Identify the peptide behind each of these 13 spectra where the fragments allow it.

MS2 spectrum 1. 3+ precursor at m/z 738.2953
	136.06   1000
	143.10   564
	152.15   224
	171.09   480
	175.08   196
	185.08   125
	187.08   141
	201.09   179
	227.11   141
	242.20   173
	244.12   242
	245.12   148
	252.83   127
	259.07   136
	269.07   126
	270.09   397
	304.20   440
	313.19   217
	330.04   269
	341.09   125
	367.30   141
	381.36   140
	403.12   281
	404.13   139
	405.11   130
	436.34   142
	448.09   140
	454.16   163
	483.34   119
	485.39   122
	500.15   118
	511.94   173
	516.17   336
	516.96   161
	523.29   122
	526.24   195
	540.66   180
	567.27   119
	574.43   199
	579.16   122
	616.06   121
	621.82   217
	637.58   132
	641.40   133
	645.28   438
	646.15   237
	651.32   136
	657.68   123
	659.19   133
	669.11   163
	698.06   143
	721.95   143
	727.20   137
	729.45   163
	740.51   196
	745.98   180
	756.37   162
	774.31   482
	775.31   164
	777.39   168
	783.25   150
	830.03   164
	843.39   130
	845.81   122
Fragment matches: 136.06: imm. Y; 143.10: a2; 171.09: b2; 175.08: y1; 270.09: b3; 304.20: y2; 313.19: a4; 341.09: b4; 403.12: y3; 516.17: y4; 645.28: y5; 646.15: y5 13C; 774.31: y6; 775.31: y6 13C
Leading candidate: GLVAAYS[+79.9663]GDS[+79.9663]DNEEELVER
Probability: 80%
Could also be: GLVAAY[+79.9663]S[+79.9663]GDSDNEEELVER 10%; GLVAAY[+79.9663]SGDS[+79.9663]DNEEELVER 5%
The site of the modification is ambiguous.

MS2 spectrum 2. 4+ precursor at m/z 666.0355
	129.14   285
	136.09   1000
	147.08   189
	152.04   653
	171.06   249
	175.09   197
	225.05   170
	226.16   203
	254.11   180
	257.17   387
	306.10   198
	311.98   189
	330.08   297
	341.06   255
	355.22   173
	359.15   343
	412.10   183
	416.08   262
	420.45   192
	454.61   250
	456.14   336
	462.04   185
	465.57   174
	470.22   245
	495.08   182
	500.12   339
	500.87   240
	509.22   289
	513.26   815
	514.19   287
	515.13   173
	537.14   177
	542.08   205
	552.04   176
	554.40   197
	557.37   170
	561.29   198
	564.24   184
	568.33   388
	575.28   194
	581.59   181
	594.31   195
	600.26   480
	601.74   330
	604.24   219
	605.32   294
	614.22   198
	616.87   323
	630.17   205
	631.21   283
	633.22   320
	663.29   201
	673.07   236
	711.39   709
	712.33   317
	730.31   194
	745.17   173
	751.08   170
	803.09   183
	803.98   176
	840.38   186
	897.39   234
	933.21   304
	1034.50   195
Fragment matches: -
Leading candidate: none found

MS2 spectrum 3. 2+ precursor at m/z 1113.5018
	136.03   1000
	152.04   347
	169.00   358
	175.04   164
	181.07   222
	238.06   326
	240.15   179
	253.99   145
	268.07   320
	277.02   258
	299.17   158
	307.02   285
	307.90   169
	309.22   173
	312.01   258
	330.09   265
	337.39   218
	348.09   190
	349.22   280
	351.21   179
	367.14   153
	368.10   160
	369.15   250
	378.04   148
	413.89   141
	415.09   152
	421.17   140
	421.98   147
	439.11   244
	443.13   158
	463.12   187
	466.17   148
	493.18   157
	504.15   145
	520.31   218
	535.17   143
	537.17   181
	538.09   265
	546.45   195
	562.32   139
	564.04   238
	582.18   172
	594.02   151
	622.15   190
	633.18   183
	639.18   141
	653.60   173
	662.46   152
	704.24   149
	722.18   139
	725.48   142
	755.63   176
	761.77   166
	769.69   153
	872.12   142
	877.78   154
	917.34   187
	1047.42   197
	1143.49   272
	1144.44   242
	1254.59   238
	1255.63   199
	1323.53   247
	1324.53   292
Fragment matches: -
Leading candidate: no confident match

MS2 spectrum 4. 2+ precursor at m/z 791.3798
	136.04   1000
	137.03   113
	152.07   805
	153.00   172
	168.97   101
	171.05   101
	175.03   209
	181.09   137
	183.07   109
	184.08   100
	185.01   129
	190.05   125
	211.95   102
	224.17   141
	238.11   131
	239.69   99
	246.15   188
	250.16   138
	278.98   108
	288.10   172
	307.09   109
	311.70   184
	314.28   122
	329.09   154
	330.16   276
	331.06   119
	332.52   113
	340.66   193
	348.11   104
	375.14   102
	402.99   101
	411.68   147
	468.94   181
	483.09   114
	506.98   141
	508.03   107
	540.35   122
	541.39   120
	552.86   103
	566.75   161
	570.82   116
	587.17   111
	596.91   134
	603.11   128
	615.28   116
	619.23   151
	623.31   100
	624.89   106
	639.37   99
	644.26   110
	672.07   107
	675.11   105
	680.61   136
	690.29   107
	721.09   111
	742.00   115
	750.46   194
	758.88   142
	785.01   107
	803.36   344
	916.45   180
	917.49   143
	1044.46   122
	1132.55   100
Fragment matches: -
Leading candidate: not identified

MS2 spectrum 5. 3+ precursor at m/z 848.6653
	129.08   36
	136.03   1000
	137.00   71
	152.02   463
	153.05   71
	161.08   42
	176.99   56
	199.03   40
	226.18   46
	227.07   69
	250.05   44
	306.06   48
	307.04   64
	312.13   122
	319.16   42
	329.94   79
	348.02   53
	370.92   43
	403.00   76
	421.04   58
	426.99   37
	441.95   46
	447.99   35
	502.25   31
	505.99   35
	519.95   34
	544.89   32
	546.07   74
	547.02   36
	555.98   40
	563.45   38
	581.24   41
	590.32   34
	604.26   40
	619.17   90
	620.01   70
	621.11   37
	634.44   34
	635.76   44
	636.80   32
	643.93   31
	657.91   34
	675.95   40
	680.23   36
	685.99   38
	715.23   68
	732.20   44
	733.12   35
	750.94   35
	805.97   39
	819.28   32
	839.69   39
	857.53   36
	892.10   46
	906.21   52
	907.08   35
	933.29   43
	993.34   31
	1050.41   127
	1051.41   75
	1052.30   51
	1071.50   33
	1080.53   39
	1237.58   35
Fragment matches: -
Leading candidate: unknown

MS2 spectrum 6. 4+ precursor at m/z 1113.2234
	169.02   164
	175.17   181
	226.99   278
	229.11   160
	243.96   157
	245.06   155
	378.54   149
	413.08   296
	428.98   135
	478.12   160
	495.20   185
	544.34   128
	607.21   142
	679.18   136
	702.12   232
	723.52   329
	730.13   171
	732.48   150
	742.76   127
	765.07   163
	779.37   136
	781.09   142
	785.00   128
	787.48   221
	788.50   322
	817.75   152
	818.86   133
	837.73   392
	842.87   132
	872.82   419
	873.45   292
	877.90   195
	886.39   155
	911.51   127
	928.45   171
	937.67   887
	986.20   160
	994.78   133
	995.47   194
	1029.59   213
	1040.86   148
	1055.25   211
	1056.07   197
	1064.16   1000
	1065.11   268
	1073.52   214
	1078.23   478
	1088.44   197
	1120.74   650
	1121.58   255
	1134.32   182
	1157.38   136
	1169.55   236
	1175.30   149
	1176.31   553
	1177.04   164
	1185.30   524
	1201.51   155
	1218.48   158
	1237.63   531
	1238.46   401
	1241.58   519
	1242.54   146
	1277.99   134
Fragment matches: -
Leading candidate: unassigned

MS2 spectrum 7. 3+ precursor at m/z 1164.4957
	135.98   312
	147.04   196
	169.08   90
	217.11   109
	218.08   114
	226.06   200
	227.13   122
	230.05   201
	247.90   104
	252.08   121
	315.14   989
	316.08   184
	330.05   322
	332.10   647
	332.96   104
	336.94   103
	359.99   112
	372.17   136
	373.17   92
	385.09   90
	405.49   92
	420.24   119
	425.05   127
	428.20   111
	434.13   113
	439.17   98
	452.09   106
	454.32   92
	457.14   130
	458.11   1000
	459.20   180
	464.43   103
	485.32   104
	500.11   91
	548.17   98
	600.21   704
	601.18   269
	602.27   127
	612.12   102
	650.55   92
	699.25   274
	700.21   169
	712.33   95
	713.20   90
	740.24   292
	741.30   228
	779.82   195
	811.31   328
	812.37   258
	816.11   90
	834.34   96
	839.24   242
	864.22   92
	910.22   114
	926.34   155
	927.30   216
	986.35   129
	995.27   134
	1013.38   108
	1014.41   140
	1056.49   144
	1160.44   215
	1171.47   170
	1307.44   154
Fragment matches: -
Leading candidate: unidentified

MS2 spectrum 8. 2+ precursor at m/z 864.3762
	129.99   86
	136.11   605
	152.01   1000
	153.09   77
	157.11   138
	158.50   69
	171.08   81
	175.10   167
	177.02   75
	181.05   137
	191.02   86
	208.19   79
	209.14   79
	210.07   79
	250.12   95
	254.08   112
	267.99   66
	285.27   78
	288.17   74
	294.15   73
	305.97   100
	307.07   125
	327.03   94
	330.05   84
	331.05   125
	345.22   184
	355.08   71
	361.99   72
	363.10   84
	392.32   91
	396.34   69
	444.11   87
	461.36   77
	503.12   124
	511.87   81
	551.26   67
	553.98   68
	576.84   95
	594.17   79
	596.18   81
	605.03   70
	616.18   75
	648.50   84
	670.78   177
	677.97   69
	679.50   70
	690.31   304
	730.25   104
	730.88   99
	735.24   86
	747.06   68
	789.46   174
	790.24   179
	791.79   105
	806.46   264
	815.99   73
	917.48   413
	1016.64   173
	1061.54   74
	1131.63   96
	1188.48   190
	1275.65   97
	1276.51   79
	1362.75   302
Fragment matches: 157.11: y1-H2O; 171.08: b2-H3PO4; 175.10: y1; 345.22: y3; 355.08: b4-H3PO4; 690.31: y6; 789.46: y7; 917.48: y8; 1016.64: y9; 1131.63: y10; 1188.48: y11; 1275.65: y12; 1276.51: y12 13C; 1362.75: y13
Leading candidate: ST[+79.9663]PSSGDVQVTEDAVR
Probability: 70%
Could also be: S[+79.9663]TPSSGDVQVTEDAVR 25%
The site of the modification is ambiguous.

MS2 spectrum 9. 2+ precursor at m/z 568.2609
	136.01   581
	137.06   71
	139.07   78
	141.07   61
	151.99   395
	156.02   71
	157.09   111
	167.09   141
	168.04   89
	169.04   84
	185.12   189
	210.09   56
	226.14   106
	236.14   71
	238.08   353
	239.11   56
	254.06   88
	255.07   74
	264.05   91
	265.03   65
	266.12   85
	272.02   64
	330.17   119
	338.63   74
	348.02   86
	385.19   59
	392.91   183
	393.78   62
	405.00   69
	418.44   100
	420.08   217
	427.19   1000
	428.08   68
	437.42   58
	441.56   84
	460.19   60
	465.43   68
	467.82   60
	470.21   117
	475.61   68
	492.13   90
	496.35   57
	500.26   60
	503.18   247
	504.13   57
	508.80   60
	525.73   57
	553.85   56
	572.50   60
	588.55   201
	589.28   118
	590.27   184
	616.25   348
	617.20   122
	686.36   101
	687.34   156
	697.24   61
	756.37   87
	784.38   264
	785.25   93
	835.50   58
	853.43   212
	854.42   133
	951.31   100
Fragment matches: 157.09: a2 or y1-H2O; 167.09: b2-H2O; 185.12: b2; 254.06: b3-H3PO4; 272.02: y2; 392.91: y8^2+; 427.19: y9-H3PO4^2+; 492.13: a5; 503.18: y5; 504.13: y5 13C; 616.25: y6; 617.20: y6 13C; 687.34: y7; 784.38: y8; 785.25: y8 13C; 853.43: y9-H3PO4; 854.42: y9-H3PO4 13C; 951.31: y9
Leading candidate: SPS[+79.9663]PALSGSPR
Probability: 95%
Could also be: -
Chemical formula: C44H75N14O19P
Matched intensity: 42%

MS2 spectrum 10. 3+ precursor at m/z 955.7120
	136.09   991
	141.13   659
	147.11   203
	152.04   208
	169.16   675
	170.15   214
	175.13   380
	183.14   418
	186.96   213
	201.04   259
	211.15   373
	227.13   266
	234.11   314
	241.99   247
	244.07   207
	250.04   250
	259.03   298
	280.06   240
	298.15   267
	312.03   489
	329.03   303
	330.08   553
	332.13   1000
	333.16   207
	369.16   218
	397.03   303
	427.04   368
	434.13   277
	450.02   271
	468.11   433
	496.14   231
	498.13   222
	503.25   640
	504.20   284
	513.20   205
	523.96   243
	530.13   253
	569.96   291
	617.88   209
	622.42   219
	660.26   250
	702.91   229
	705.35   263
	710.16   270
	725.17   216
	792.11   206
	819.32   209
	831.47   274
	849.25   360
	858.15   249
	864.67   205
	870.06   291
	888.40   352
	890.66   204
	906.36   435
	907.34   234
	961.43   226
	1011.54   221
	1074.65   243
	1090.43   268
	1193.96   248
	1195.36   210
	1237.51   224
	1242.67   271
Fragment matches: -
Leading candidate: unidentified

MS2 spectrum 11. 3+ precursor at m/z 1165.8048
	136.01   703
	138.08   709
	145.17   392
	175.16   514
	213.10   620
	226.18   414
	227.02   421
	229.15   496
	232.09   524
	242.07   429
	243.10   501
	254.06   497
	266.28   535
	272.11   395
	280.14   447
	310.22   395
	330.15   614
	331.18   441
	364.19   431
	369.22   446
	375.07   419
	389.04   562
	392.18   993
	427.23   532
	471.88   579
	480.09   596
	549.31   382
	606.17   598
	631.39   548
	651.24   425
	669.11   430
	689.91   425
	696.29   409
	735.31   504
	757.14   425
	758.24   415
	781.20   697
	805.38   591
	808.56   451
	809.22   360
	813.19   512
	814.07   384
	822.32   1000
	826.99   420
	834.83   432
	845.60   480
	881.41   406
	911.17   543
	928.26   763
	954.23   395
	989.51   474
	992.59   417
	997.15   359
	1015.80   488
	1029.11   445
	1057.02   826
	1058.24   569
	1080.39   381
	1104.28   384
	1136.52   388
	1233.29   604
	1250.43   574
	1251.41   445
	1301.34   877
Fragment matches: -
Leading candidate: no reliable match

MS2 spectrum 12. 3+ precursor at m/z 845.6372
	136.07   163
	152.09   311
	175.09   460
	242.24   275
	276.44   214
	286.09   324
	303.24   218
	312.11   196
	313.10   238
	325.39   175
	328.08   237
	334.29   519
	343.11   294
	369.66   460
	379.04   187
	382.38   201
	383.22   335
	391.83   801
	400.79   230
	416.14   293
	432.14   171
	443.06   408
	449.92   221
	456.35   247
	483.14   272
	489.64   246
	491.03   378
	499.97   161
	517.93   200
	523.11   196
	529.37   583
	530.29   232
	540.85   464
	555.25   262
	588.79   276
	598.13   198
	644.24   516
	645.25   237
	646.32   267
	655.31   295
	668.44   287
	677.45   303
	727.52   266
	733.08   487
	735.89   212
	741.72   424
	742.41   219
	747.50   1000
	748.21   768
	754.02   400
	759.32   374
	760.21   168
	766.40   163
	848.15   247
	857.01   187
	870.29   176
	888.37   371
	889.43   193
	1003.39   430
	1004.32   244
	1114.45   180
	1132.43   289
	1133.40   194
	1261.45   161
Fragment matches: 152.09: y2^2+; 175.09: y1; 242.24: b4-H3PO4^2+; 286.09: y2-NH3; 303.24: y2; 313.10: b2; 383.22: b6-H3PO4^2+; 416.14: y3; 432.14: b6^2+; 483.14: b4-H3PO4; 489.64: b7^2+; 529.37: y4; 530.29: y4 13C; 588.79: b9-H3PO4^2+; 644.24: y5; 645.25: y5 13C; 748.21: b5; 759.32: y6; 760.21: y6 13C; 870.29: y7-H2O; 888.37: y7; 889.43: y7 13C; 1003.39: y8; 1004.32: y8 13C; 1114.45: y9-H2O; 1132.43: y9; 1133.40: y9 13C; 1261.45: y10
Leading candidate: RRTS[+79.9663]S[+79.9663]DDES[+79.9663]EEDEDDLLQR
Probability: 70%
Could also be: RRT[+79.9663]SS[+79.9663]DDES[+79.9663]EEDEDDLLQR 25%; RRT[+79.9663]S[+79.9663]SDDES[+79.9663]EEDEDDLLQR 5%
The site of the modification is ambiguous.

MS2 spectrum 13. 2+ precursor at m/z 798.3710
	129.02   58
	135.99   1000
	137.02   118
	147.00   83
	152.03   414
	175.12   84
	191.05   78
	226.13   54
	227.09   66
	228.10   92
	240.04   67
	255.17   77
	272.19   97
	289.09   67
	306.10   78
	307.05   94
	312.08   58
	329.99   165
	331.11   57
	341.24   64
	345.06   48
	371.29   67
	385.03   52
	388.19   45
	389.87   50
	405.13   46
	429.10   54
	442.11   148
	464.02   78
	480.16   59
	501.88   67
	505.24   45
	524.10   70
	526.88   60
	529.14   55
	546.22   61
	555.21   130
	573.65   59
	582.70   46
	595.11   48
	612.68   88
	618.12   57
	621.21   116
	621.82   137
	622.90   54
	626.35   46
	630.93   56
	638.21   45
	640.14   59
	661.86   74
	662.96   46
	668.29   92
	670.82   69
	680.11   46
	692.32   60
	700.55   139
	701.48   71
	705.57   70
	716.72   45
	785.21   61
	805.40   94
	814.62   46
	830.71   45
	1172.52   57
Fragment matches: 175.12: y1; 228.10: b3-H3PO4; 272.19: y2; 341.24: b4-H3PO4; 385.03: y3; 442.11: y4; 555.21: y5; 668.29: y6; 805.40: y7; 1172.52: y11-H3PO4
Leading candidate: SAS[+79.9663]LGS[+79.9663]QHLLGLPR
Probability: 50%
Could also be: S[+79.9663]ASLGS[+79.9663]QHLLGLPR 45%
The site of the modification is ambiguous.

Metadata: Sample from Mus musculus. Mass spectrometer used: Orbitrap Fusion Lumos. Fragments were measured at unit resolution, so match them within 0.5 m/z.